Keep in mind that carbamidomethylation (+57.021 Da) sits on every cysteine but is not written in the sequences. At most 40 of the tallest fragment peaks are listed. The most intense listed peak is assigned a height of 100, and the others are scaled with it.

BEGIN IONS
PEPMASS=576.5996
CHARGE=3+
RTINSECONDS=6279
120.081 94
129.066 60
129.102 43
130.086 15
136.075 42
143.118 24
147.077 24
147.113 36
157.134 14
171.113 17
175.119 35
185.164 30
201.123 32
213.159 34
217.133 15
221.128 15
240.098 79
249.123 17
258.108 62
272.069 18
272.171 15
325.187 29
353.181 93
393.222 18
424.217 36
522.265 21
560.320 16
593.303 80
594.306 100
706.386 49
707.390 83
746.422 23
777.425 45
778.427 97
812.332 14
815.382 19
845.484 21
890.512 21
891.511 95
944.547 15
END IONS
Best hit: M[+15.9949]IDAGDALIYM[+15.9949]EPEK
How sure: 60%
Peak identities:
y1	147.11
y1-H2O	129.10
y1-NH3	130.09
immonium Y	136.08

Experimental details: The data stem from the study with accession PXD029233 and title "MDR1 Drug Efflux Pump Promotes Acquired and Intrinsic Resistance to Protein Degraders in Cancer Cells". Biological source: Homo sapiens. Conditions of this sample: strain: SUM159; material: cancer cells; resistance: MZ1-resistant; extract: total proteome. The peptides come from proteins digested with trypsin. The experiment used HCD for fragmentation.